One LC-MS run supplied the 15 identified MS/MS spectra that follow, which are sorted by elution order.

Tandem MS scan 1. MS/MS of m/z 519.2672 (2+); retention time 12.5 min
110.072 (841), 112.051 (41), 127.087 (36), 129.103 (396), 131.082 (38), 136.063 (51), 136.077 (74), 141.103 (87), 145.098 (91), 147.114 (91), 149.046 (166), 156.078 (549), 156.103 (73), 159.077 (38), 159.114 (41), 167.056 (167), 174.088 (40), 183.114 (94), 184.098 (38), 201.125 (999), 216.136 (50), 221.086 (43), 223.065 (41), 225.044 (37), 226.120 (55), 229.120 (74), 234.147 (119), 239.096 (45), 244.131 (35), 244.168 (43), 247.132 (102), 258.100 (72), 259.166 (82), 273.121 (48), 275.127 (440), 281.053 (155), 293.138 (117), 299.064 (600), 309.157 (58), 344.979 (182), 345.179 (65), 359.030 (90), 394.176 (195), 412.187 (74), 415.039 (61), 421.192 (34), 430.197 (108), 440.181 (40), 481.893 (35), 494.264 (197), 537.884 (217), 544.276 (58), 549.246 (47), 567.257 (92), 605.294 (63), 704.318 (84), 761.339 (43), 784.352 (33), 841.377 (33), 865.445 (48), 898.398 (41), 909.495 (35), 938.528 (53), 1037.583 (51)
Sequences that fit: {"ATDKQPYSK": "90%"}
Protein's organism: Homo sapiens | Observed mass: 1036.520 Da
Fragment matches: [(147.114, "y1"), (234.147, "y2"), (494.264, "y4"), (865.445, "y7"), (544.276, "b5"), (129.103, "y1-H2O"), (216.136, "y2-H2O"), (605.294, "y5-NH3"), (145.098, "a2"), (136.077, "Y immonium")]

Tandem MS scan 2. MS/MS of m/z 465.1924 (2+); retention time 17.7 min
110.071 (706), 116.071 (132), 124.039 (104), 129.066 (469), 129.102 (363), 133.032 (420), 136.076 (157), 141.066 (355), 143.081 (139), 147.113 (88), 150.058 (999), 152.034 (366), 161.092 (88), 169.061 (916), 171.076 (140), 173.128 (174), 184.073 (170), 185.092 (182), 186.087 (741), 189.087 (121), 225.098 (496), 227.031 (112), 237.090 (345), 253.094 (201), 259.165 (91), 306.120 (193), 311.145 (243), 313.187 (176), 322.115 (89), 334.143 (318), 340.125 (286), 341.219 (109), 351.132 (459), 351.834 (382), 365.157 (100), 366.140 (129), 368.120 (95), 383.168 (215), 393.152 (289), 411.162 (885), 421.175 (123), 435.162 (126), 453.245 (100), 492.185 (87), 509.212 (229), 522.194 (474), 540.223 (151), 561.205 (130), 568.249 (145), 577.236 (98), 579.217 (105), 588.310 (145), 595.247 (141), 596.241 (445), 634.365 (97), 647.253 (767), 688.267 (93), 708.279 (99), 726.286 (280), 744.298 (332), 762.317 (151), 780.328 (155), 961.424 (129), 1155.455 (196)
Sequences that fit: {"GQADHSPSM": "99%"}
Observed mass: 928.370 Da
Fragment matches: [(150.058, "y1"), (237.090, "y2"), (334.143, "y3"), (421.175, "y4"), (744.298, "y7"), (186.087, "b2"), (509.212, "b5"), (596.241, "b6"), (780.328, "b8"), (540.223, "y5-H2O"), (726.286, "y7-H2O"), (169.061, "b2-NH3"), (492.185, "b5-NH3"), (579.217, "b6-NH3"), (762.317, "b8-H2O"), (568.249, "a6"), (322.115, "int DHS-H2O"), (340.125, "int DHS"), (411.162, "int ADHS"), (110.071, "H immonium")]

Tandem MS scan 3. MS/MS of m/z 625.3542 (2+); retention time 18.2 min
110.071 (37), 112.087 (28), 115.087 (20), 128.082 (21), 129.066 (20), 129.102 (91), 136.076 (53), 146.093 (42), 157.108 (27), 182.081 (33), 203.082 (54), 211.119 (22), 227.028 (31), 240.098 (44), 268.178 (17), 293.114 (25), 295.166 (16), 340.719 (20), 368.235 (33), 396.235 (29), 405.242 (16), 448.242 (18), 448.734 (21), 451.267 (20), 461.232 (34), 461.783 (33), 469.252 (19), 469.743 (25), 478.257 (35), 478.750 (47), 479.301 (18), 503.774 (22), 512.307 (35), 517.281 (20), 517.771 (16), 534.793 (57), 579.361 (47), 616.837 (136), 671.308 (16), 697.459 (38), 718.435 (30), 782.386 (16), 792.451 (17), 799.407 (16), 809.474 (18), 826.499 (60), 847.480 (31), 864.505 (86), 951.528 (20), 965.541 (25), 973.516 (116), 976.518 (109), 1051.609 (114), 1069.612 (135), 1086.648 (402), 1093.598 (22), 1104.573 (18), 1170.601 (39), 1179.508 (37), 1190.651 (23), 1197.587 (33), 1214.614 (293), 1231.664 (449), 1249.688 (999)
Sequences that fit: {"RQKRKELEY": "90%"}
Protein's organism: Homo sapiens | Observed mass: 1248.694 Da
Fragment matches: [(182.081, "y1"), (965.541, "y7"), (1093.598, "y8"), (697.459, "b5"), (826.499, "b6"), (293.114, "y2-H2O"), (396.235, "b3-NH3"), (340.719, "b5-NH3++"), (809.474, "b6-NH3"), (405.242, "b6-NH3++"), (461.783, "b7-NH3++"), (1051.609, "b8-NH3"), (616.837, "precursor-NH3++"), (112.087, "R-NH3 immonium"), (136.076, "Y immonium")]
Likely also present: QQEERKRLY, charge 2, m/z 625.34; its peaks: y2 295.166, y3 451.267, y4 579.361, b5 671.308, b6 799.407, y6 864.505

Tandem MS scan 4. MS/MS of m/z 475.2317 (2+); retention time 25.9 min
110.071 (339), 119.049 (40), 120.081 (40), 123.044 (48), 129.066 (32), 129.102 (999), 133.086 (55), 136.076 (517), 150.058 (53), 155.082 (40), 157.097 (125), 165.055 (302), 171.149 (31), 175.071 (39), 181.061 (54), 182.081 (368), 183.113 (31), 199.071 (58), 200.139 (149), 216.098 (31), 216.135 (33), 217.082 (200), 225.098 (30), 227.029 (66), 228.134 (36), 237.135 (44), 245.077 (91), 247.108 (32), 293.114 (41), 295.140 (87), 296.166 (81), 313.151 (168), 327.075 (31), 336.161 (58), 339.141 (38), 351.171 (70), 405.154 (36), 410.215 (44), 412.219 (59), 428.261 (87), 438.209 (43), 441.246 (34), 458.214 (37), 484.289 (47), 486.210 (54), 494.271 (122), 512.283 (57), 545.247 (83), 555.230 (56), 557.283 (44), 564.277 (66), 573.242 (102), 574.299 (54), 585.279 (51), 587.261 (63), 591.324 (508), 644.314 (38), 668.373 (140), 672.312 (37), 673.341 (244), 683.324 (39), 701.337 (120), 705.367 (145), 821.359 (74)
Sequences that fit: {"KSFGGSHVM": "90%"}
Observed mass: 948.449 Da
Fragment matches: [(150.058, "y1"), (587.261, "y6"), (821.359, "y8"), (216.135, "b2"), (564.277, "b6"), (701.337, "b7"), (351.171, "b7++"), (683.324, "b7-H2O"), (673.341, "a7"), (110.071, "H immonium"), (120.081, "F immonium")]

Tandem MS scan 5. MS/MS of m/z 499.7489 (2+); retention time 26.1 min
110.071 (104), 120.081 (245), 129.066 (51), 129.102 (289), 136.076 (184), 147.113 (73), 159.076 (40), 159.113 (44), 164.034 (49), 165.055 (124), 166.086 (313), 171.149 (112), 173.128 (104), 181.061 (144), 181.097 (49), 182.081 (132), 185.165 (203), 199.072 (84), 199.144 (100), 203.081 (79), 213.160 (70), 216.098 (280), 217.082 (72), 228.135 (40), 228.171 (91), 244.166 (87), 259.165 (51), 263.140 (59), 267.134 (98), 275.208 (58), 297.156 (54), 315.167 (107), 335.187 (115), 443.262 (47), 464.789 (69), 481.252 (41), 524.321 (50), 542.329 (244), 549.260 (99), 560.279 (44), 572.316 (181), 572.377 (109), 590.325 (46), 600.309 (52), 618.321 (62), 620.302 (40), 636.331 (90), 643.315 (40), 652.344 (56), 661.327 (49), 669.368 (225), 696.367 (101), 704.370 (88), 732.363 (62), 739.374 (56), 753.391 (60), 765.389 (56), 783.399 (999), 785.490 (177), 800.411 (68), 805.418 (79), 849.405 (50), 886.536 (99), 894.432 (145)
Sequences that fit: {"SQSTRTATF": "99%"}
Protein's organism: Homo sapiens | Observed mass: 997.483 Da
Fragment matches: [(166.086, "y1"), (267.134, "y2"), (696.367, "y6"), (783.399, "y7"), (216.098, "b2"), (560.279, "b5"), (661.327, "b6"), (732.363, "b7"), (765.389, "y7-H2O"), (894.432, "y8-NH3"), (199.072, "b2-NH3"), (643.315, "b6-H2O"), (704.370, "a7"), (120.081, "F immonium")]

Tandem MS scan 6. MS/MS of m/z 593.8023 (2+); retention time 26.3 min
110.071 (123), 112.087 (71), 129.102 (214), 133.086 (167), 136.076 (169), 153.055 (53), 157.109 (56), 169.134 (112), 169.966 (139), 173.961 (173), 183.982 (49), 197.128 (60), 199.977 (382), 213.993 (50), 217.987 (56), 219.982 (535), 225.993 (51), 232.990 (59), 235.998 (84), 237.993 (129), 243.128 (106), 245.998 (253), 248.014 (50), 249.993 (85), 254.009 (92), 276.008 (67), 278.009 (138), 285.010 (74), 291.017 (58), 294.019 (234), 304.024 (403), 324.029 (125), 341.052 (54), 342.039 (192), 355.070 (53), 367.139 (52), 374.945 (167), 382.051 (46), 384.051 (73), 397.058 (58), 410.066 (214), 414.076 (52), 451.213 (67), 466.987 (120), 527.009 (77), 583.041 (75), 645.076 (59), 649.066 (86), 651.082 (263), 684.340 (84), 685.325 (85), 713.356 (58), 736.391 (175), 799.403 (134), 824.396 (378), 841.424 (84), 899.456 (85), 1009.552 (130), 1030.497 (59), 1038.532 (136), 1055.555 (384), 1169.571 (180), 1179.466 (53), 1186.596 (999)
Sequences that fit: {"RMYPHRPVM": "90%"}
Protein's organism: Homo sapiens | Observed mass: 1185.590 Da
Fragment matches: [(736.391, "y6"), (899.456, "y7"), (1030.497, "y8"), (451.213, "b3"), (685.325, "b5"), (841.424, "b6"), (243.128, "y4-NH3++"), (824.396, "b6-NH3"), (1186.596, "precursor"), (110.071, "H immonium"), (112.087, "R-NH3 immonium"), (136.076, "Y immonium")]

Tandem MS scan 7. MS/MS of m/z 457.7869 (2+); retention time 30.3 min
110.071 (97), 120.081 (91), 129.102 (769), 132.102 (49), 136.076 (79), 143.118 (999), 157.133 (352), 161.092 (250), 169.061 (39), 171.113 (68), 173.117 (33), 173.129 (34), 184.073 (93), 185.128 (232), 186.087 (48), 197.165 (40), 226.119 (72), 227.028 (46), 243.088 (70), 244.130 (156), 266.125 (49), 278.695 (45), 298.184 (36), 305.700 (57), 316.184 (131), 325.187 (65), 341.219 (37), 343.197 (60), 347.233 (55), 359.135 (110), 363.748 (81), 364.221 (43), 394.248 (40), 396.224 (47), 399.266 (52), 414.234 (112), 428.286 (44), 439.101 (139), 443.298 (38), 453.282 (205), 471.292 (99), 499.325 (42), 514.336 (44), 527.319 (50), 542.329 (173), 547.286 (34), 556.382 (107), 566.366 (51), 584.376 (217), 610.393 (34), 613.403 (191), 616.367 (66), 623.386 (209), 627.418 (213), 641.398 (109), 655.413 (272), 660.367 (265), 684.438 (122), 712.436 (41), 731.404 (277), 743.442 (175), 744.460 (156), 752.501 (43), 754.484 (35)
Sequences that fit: {"GIKDKVLAA": "99%"}
Protein's organism: Homo sapiens | Observed mass: 913.559 Da
Fragment matches: [(161.092, "y2"), (616.367, "y6"), (744.460, "y7"), (171.113, "b2"), (414.234, "b4"), (542.329, "b5"), (641.398, "b6"), (754.484, "b7"), (364.221, "y7-NH3++"), (396.224, "b4-H2O"), (623.386, "b6-H2O"), (143.118, "a2"), (514.336, "a5"), (613.403, "a6"), (343.197, "int DKV"), (471.292, "int KDKV")]

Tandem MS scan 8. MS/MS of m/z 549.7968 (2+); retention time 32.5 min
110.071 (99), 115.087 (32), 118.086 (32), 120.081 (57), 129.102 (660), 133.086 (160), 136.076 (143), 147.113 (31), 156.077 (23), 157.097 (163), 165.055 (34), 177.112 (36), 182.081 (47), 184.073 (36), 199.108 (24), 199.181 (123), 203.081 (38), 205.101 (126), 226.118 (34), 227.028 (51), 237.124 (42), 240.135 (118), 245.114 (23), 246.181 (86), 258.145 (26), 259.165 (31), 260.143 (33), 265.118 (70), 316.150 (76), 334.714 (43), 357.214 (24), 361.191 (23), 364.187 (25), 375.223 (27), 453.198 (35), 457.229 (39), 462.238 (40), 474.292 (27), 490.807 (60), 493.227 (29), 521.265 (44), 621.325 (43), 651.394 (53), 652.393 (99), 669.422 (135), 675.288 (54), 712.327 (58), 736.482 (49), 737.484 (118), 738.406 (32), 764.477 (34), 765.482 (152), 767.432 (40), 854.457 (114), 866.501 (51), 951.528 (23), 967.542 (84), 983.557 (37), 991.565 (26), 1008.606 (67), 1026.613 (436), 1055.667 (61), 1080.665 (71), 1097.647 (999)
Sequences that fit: {"TMKTYVEKV": "90%"}
Protein's organism: Homo sapiens | Observed mass: 1097.579 Da
Fragment matches: [(118.086, "y1"), (246.181, "y2"), (375.223, "y3"), (474.292, "y4"), (738.406, "y6"), (866.501, "y7"), (361.191, "b3"), (462.238, "b4"), (357.214, "y3-H2O"), (205.101, "a2"), (136.076, "Y immonium")]

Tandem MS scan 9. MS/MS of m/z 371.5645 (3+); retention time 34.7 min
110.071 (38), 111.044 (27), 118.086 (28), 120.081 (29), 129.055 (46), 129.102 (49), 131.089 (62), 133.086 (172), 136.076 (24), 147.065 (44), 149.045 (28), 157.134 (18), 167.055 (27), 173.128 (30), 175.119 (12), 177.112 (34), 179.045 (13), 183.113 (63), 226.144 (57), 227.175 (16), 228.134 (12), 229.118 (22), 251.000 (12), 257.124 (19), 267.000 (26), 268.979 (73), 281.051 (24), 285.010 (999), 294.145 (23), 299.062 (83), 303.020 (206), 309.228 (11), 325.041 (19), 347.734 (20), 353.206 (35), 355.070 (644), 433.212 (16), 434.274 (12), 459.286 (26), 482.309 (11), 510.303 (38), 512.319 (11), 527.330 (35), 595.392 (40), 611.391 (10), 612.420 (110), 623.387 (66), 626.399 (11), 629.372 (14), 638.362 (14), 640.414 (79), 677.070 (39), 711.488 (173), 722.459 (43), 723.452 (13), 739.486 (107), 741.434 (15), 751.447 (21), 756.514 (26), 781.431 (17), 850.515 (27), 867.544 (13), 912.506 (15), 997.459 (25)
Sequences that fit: {"KIREIVQQV": "90%"}
Protein's organism: Homo sapiens | Observed mass: 1111.672 Da
Fragment matches: [(118.086, "y1"), (527.330, "b4"), (640.414, "b5"), (739.486, "b6"), (867.544, "b7"), (434.274, "b7++"), (228.134, "y2-H2O"), (229.118, "y2-NH3"), (510.303, "b4-NH3"), (623.387, "b5-NH3"), (722.459, "b6-NH3"), (850.515, "b7-NH3"), (612.420, "a5"), (711.488, "a6")]

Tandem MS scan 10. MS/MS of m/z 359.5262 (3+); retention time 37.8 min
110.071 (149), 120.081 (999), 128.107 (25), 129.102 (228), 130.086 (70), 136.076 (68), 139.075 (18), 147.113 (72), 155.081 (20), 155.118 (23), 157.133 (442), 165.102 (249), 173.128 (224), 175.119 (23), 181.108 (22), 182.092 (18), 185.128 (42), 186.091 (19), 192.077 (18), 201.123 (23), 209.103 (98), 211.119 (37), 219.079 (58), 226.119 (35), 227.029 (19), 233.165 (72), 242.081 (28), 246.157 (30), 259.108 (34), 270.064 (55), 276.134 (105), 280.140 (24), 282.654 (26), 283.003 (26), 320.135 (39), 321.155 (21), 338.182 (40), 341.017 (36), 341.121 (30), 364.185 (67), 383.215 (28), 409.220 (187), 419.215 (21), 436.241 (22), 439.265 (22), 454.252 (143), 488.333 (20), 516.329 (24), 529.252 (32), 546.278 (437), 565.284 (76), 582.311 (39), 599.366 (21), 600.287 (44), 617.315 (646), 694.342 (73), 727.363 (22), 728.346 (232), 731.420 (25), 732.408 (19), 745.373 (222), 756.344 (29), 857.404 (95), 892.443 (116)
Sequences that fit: {"ALFQAHARY": "99%"}
Observed mass: 1075.557 Da
Fragment matches: [(338.182, "y2"), (409.220, "y3"), (546.278, "y4"), (617.315, "y5"), (745.373, "y6"), (892.443, "y7"), (185.128, "b2"), (321.155, "y2-NH3"), (529.252, "y4-NH3"), (600.287, "y5-NH3"), (728.346, "y6-NH3"), (157.133, "a2"), (181.108, "int AH-CO"), (209.103, "int AH"), (276.134, "int FQ"), (280.140, "int AHA"), (436.241, "int AHAR"), (110.071, "H immonium"), (120.081, "F immonium"), (136.076, "Y immonium")]

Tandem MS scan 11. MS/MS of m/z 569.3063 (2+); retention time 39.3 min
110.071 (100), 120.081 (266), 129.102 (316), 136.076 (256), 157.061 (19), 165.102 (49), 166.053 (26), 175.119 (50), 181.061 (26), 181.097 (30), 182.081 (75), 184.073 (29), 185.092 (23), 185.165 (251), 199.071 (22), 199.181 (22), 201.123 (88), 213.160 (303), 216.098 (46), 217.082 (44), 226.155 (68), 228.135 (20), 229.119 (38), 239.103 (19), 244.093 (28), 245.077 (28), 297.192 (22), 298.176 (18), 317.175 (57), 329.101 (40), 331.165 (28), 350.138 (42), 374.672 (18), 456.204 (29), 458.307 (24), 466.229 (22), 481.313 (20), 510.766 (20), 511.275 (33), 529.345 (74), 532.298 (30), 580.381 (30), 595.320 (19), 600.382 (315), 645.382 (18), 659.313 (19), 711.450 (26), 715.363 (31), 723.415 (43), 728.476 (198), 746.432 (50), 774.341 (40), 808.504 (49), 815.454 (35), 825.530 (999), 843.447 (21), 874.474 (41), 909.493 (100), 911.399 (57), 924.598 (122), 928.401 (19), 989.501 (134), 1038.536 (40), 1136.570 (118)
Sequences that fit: {"VEWKRSIGY": "90%"}
Protein's organism: Homo sapiens | Observed mass: 1136.598 Da
Fragment matches: [(182.081, "y1"), (239.103, "y2"), (595.320, "y5"), (723.415, "y6"), (909.493, "y7"), (1038.536, "y8"), (229.119, "b2"), (510.766, "y8-H2O++"), (201.123, "a2"), (136.076, "Y immonium")]
Likely also present: IVVPKAAIVAR, charge 2, m/z 568.88; its peaks: y1 175.119, b2 213.160, y4 458.307, y5 529.345, y6 600.382, y7 728.476, y8 825.530, y9 924.598

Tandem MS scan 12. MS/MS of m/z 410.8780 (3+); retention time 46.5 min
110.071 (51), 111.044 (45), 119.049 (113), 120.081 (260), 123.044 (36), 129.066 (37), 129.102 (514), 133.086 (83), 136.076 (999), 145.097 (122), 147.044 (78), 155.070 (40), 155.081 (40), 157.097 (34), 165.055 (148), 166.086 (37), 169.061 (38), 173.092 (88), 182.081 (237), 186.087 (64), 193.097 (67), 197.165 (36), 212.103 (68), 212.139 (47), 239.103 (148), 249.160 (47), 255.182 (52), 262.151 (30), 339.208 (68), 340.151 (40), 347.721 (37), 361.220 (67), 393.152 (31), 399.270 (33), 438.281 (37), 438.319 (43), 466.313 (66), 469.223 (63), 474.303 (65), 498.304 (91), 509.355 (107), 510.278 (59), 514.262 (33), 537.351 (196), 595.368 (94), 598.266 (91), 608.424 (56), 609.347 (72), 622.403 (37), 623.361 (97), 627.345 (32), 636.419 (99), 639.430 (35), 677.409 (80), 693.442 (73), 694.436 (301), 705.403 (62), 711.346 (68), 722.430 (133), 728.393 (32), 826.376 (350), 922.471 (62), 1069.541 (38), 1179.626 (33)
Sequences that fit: {"YLKDIERMY": "99%"}
Protein's organism: Homo sapiens | Observed mass: 1229.612 Da
Fragment matches: [(182.081, "y1"), (469.223, "y3"), (598.266, "y4"), (711.346, "y5"), (826.376, "y6"), (249.160, "a2"), (514.262, "int DIER"), (136.076, "Y immonium")]
Likely also present: RLLDEEISRV, charge 3, m/z 410.57; its peaks: y3 361.220, y4 474.303, b4 498.304, b5 627.345

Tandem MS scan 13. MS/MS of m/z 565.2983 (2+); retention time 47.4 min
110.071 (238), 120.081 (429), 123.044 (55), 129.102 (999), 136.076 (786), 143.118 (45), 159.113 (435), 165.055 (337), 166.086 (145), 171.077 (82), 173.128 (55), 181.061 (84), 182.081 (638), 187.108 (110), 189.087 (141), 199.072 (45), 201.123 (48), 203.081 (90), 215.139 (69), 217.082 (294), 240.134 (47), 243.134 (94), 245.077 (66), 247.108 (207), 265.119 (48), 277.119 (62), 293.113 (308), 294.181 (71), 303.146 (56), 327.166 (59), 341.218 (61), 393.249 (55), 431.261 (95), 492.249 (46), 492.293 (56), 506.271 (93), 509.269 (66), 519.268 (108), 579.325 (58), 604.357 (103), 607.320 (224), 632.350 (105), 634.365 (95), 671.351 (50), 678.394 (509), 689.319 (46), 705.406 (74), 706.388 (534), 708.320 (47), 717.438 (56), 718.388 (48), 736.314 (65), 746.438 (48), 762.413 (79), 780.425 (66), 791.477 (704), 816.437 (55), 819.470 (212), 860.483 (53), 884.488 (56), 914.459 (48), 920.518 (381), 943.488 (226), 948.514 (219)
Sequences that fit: {"SVYRTVIEY": "99%"}
Protein's organism: Homo sapiens | Observed mass: 1128.582 Da
Fragment matches: [(182.081, "y1"), (780.425, "y6"), (943.488, "y7"), (187.108, "b2"), (506.271, "b4"), (607.320, "b5"), (706.388, "b6"), (819.470, "b7"), (948.514, "b8"), (293.113, "y2-H2O"), (762.413, "y6-H2O"), (159.113, "a2"), (579.325, "a5"), (678.394, "a6"), (791.477, "a7"), (920.518, "a8"), (136.076, "Y immonium")]

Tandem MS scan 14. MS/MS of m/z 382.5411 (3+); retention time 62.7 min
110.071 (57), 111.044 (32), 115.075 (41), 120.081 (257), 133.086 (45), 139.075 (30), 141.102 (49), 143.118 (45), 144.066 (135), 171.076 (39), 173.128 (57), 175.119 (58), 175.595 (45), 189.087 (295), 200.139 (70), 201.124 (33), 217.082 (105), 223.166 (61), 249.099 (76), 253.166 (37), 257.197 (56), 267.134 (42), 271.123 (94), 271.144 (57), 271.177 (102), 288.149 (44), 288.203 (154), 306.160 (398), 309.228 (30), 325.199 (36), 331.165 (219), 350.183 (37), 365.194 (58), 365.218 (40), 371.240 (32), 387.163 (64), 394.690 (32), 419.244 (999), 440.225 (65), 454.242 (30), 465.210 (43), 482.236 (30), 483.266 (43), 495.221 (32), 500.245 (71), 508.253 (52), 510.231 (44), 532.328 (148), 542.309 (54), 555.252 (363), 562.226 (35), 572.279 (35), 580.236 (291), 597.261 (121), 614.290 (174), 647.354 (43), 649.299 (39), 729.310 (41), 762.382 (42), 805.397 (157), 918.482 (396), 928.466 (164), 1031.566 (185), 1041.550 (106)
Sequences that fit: {"NLRDDIMRL": "99%"}
Protein's organism: Homo sapiens | Observed mass: 1144.601 Da
Fragment matches: [(288.203, "y2"), (419.244, "y3"), (532.328, "y4"), (647.354, "y5"), (762.382, "y6"), (918.482, "y7"), (1031.566, "y8"), (614.290, "b5"), (271.177, "y2-NH3"), (482.236, "b4-NH3"), (597.261, "b5-NH3"), (200.139, "a2"), (387.163, "int RDD"), (500.245, "int LRDD")]

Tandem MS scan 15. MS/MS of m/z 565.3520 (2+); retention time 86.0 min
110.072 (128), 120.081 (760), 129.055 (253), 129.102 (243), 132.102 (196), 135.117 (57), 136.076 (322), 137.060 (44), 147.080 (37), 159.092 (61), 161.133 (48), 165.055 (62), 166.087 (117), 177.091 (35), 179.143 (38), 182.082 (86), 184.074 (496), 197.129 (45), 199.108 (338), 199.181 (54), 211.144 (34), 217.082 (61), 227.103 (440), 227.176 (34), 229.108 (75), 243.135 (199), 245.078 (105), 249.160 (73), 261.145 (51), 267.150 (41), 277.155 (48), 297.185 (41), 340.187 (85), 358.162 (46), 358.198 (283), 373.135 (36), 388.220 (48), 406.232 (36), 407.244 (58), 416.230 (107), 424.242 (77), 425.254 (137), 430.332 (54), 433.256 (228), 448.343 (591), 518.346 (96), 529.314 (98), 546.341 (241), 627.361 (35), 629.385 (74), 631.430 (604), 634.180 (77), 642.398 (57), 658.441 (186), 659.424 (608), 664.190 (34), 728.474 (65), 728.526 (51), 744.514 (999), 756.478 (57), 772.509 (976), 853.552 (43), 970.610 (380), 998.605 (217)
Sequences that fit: {"YLRLILPEL": "99%"}
Protein's organism: Homo sapiens | Observed mass: 1128.689 Da
Fragment matches: [(132.102, "y1"), (261.145, "y2"), (358.198, "y3"), (853.552, "y7"), (277.155, "b2"), (433.256, "b3"), (546.341, "b4"), (659.424, "b5"), (772.509, "b6"), (998.605, "b8"), (243.135, "y2-H2O"), (340.187, "y3-H2O"), (416.230, "b3-NH3"), (529.314, "b4-NH3"), (642.398, "b5-NH3"), (249.160, "a2"), (518.346, "a4"), (631.430, "a5"), (744.514, "a6"), (970.610, "a8"), (136.076, "Y immonium")]

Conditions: This one is from Homo sapiens. Recorded for this sample: material: lung tumor tissue; clinical group: non-small cell lung carcinoma; extract: MHC class I immunoprecipitation (W6/32), eluted peptides. Which protease was used? None; the peptides were measured undigested. The instrument used was orbitrap.